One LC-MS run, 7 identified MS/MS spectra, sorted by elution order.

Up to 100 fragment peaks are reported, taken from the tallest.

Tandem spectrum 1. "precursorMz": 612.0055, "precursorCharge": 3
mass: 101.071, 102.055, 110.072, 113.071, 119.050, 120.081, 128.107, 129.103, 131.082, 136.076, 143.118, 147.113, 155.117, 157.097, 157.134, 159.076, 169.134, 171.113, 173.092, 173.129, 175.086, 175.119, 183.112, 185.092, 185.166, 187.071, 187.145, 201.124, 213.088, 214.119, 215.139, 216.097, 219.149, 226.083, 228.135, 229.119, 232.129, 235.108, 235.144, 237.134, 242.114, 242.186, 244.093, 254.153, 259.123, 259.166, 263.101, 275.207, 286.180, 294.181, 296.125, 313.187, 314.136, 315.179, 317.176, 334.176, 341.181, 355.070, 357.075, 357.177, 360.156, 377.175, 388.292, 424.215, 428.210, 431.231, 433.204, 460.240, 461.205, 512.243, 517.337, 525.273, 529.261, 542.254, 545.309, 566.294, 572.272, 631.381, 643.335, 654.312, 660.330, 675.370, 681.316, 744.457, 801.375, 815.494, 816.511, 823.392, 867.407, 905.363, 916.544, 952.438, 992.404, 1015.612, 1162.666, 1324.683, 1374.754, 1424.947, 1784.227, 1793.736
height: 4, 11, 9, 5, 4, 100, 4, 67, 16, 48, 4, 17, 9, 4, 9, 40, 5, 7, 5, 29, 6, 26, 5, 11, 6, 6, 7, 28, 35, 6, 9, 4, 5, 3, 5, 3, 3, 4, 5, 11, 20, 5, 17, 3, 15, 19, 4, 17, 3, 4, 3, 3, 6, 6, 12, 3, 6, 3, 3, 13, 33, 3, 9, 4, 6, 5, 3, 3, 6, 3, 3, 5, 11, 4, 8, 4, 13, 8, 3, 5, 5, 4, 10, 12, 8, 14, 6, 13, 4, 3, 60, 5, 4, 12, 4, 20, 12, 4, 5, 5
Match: TGTVTPDFVTAINELKK, 0.99
Modified residues: none
Formula: C82H136N20O27
Precursor mass error: +3.4 ppm
Measured neutral mass: 1832.995 Da
Matched peaks: 102.055 [immonium E] | 120.081 [immonium F] | 129.103 [y1-H2O] | 131.082 [a2] | 147.113 [y1] | 159.076 [b2] | 232.129 [a3] | 242.114 [b3-H2O] | 259.166 [y4++] | 275.207 [y2] | 296.125 [int TPD-H2O] | 314.136 [int TPD] | 341.181 [b4-H2O] | 357.177 [int INE] | 360.156 [int PDF] | 388.292 [y3] | 428.210 [int AINE] | 460.240 [b5] | 461.205 [int TPDF] | 517.337 [y4] | 631.381 [y5] | 654.312 [b7-H2O] | 744.457 [y6] | 801.375 [b8-H2O] | 815.494 [y7] | 916.544 [y8] | 1015.612 [y9] | 1162.666 [y10] | 1374.754 [y12]

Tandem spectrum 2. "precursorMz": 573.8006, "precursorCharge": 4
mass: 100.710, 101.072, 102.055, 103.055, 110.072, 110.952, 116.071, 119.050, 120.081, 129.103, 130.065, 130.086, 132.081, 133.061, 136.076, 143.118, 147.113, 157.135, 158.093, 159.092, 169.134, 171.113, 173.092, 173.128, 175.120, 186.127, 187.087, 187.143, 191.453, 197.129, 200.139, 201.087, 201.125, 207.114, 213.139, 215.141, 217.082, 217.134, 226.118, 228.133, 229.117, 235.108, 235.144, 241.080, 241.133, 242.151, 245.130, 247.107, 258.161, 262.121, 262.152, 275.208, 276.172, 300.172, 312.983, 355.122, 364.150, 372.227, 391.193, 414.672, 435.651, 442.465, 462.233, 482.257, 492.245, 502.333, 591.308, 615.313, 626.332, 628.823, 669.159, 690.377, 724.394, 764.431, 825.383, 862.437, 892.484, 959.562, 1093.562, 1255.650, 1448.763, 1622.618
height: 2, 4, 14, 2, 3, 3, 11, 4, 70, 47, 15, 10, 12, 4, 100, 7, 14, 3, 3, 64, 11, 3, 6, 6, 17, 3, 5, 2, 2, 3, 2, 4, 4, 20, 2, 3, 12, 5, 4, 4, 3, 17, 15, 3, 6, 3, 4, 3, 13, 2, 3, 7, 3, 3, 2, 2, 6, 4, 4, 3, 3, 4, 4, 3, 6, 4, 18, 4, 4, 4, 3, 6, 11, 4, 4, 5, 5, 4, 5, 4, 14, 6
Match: FKSEFLWVYAEQDFNIKK, 0.90
Modified residues: none
Formula: C111H158N24O29
Precursor mass error: +4.6 ppm
Measured neutral mass: 2291.173 Da
Matched peaks: 101.072 [immonium Q] | 102.055 [immonium E] | 120.081 [immonium F] | 129.103 [y1-H2O] | 130.086 [y1-NH3] | 136.076 [immonium Y] | 147.113 [y1] | 159.092 [immonium W] | 173.092 [int AE-CO] | 200.139 [int NI-CO] | 201.087 [int AE] | 207.114 [int YA-CO] | 217.082 [int SE] | 228.133 [int NI] | 235.108 [int YA] | 258.161 [b2-H2O] | 262.121 [int FN] | 275.208 [y2] | 276.172 [b2] | 300.172 [int LW] | 364.150 [int SEF] | 492.245 [b4] | 502.333 [y4] | 764.431 [y6] | 892.484 [y7] | 1255.650 [y10]

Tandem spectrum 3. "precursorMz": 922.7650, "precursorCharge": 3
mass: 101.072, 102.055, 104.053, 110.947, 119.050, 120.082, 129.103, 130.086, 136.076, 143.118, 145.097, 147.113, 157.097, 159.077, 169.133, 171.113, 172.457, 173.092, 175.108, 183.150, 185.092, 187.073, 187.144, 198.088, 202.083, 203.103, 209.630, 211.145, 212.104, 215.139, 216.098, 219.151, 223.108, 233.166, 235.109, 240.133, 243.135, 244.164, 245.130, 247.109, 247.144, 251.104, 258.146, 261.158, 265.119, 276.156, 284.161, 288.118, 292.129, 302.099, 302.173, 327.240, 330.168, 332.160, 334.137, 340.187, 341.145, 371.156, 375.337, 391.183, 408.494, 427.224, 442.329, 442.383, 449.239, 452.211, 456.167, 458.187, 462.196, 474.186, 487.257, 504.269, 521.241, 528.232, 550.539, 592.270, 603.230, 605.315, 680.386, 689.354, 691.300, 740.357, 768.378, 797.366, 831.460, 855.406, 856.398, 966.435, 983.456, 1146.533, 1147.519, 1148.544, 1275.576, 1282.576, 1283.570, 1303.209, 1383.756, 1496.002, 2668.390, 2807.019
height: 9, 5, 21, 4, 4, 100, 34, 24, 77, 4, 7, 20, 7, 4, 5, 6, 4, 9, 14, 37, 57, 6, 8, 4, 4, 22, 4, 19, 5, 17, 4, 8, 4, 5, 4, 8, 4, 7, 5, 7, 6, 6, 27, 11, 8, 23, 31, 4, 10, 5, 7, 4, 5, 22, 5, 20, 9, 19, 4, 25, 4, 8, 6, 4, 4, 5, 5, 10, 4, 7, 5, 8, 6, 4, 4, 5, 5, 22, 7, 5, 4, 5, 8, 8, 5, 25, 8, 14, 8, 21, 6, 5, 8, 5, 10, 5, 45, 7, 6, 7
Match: TTFPIESPTGDMTLEYQSYTLDEK, 0.99
Modified residues: none
Formula: C122H184N26O45S
Precursor mass error: +3.7 ppm
Measured neutral mass: 2765.273 Da
Matched peaks: 101.072 [immonium Q] | 102.055 [immonium E] | 104.053 [immonium M] | 120.082 [immonium F] | 129.103 [y1-H2O] | 130.086 [y1-NH3] | 136.076 [immonium Y] | 147.113 [y1] | 159.077 [int TG] | 175.108 [a2] | 183.150 [int PI-CO] | 185.092 [b2-H2O] | 187.144 [int TL-CO] | 198.088 [int QS-H2O] | 203.103 [b2] | 211.145 [int PI] | 215.139 [int TL] | 216.098 [int QS] | 223.108 [int SY-CO] | 243.135 [int IE] | 245.130 [int FP] | 247.109 [int YT-H2O] | 251.104 [int SY] | 258.146 [y2-H2O] | 265.119 [int YT] | 276.156 [y2] | 292.129 [int YQ] | 330.168 [int IES] | 332.160 [b3-H2O] | 340.187 [int PIE] | 371.156 [int PTGD] | 391.183 [y3] | 487.257 [int FPIE] | 504.269 [y4] | 605.315 [y5] | 689.354 [b6] | 768.378 [y6] | 855.406 [y7] | 966.435 [y8-NH3] | 1146.533 [b11] | 1275.576 [y10]
Likely co-fragmented peptide: TTVFLSDINNFAEMNK, 2+, precursor 922.45. Ions: 261.158 [y2] | 302.173 [b3] | 449.239 [b4] | 521.241 [y4] | 1282.576 [y11]

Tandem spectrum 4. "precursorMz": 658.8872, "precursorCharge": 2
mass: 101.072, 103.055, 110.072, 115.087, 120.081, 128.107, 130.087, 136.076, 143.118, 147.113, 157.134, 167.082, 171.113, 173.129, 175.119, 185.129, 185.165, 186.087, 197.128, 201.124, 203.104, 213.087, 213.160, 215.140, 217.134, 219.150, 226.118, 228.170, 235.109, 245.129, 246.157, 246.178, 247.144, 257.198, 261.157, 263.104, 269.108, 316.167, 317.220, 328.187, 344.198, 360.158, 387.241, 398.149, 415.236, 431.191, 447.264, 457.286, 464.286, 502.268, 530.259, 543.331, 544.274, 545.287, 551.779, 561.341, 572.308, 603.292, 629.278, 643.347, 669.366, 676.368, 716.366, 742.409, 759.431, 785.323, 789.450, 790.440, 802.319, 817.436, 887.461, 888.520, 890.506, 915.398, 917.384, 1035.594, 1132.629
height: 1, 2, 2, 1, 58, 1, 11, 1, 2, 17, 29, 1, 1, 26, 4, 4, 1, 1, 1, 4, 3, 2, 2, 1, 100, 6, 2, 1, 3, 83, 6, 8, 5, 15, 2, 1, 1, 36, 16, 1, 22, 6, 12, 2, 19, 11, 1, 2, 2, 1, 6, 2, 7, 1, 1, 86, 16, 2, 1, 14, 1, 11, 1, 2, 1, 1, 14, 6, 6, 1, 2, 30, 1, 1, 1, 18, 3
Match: AIPFVLDPFAVK, 0.99
Modified residues: none
Formula: C66H101N13O15
Precursor mass error: +4.4 ppm
Measured neutral mass: 1315.760 Da
Matched peaks: 120.081 [immonium F] | 130.087 [y1-NH3] | 147.113 [y1] | 157.134 [a2] | 185.129 [b2] | 228.170 [y2-H2O] | 246.178 [y2] | 316.167 [int PFA] | 317.220 [y3] | 328.187 [int VLD] | 344.198 [int PFV] | 360.158 [int DPF] | 415.236 [int PFAV] | 431.191 [int DPFA] | 447.264 [y4-NH3] | 457.286 [int IPFV] | 464.286 [y4] | 561.341 [y5] | 572.308 [int PFVLD] | 669.366 [int PFVLDP] | 676.368 [y6] | 789.450 [y7] | 888.520 [y8] | 1035.594 [y9] | 1132.629 [y10]

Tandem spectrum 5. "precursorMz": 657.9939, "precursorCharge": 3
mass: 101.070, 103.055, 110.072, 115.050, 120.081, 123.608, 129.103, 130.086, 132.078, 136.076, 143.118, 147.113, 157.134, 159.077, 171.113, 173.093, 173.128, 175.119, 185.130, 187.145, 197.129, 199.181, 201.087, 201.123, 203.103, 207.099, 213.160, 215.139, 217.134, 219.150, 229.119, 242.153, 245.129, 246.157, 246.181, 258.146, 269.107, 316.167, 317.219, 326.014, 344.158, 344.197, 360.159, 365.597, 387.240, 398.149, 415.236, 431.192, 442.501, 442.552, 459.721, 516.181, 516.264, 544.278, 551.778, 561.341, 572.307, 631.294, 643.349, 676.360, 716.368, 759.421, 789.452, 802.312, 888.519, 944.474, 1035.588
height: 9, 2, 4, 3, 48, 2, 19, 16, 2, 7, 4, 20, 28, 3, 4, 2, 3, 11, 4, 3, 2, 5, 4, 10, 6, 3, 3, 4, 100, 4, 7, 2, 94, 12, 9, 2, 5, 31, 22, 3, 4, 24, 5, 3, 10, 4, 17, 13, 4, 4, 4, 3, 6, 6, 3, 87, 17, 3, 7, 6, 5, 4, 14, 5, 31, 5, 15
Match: MHEFQEIIDLLQNDAR, 0.90
Modified residues: none
Formula: C85H134N24O28S
Precursor mass error: +4.0 ppm
Measured neutral mass: 1970.960 Da
Matched peaks: 101.070 [immonium Q] | 110.072 [immonium H] | 120.081 [immonium F] | 175.119 [y1] | 246.157 [y2] | 269.107 [b2] | 344.158 [y3-NH3] | 398.149 [b3] | 716.368 [y6] | 802.312 [b6] | 944.474 [y8]
Likely co-fragmented peptide: AIPFVLDPFAVK, 2+, precursor 658.89. Ions: 147.113 [y1] | 185.130 [b2] | 246.181 [y2] | 317.219 [y3] | 561.341 [y5] | 789.452 [y7] | 888.519 [y8] | 1035.588 [y9]

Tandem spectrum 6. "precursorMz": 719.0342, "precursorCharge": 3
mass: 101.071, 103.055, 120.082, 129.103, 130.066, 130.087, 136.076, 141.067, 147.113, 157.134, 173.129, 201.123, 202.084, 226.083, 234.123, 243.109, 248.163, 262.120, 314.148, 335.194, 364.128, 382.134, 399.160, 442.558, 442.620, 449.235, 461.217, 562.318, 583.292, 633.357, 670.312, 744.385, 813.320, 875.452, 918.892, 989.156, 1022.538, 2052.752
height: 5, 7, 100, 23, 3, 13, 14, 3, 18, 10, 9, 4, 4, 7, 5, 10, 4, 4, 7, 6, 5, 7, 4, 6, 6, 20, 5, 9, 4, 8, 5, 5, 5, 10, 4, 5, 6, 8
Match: QNSSLASLANFFNQAINSTK, 0.90
Modified residues: none
Formula: C93H147N27O32
Precursor mass error: +4.7 ppm
Measured neutral mass: 2154.081 Da
Matched peaks: 101.071 [a1] | 120.082 [immonium F] | 129.103 [y1-H2O] | 130.087 [y1-NH3] | 147.113 [y1] | 173.129 [int SL-CO] | 201.123 [int SL] | 202.084 [int NS] | 226.083 [b2-NH3] | 234.123 [int NF-CO] | 243.109 [b2] | 248.163 [y2] | 262.120 [int NF] | 314.148 [int NQA] | 335.194 [y3] | 399.160 [b4-H2O] | 449.235 [y4] | 461.217 [int FNQA] | 562.318 [y5] | 583.292 [b6-H2O] | 633.357 [y6] | 670.312 [b7-H2O] | 744.385 [y7-NH3] | 875.452 [y8] | 1022.538 [y9]

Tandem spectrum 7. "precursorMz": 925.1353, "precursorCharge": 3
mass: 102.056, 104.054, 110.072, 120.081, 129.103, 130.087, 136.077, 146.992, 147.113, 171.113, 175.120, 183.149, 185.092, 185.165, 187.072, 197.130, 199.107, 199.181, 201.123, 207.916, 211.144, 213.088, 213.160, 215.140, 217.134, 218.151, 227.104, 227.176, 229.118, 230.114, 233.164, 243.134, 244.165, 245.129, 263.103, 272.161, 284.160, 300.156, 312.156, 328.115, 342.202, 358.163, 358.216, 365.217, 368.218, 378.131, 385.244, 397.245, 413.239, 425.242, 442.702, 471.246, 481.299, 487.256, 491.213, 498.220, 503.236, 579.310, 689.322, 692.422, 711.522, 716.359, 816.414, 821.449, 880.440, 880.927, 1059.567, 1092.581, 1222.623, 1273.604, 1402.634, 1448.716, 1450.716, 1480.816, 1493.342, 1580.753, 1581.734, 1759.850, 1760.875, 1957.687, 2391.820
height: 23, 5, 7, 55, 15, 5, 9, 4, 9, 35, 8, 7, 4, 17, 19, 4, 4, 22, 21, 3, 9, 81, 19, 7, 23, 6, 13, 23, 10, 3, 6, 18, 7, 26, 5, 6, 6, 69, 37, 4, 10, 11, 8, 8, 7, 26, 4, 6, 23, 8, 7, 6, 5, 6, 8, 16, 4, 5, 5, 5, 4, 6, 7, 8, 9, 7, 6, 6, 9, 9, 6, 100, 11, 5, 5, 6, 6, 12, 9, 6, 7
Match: ADPDVILLDLEMPEMNGVEFLKER, 0.90
Modified residues: none
Formula: C122H197N29O40S2
Precursor mass error: +4.6 ppm
Measured neutral mass: 2772.384 Da
Matched peaks: 102.056 [immonium E] | 104.054 [immonium M] | 120.081 [immonium F] | 175.120 [y1] | 187.072 [b2] | 312.156 [int PDV] | 328.115 [int DPD] | 342.202 [int LLD] | 358.163 [int DLE] | 425.242 [int PDVI] | 471.246 [int LDLE] | 498.220 [b5] | 692.422 [y5] | 716.359 [y12-NH3++] | 821.449 [y6] | 1222.623 [y10] | 1448.716 [y12]
Likely co-fragmented peptide: LGELLFDDIPFLETAQQEHDVFAK, 3+, precursor 925.80. Ions: 147.113 [y1] | 171.113 [b2] | 218.151 [y2] | 300.156 [b3] | 365.217 [y3] | 413.239 [b4] | 579.310 [y5]

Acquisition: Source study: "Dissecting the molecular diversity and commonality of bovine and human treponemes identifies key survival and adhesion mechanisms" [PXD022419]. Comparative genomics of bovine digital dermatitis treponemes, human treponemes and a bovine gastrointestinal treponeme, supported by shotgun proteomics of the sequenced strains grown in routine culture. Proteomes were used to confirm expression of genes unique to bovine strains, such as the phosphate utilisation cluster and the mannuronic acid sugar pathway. The protease here was trypsin. The peptides were measured on Q Exactive.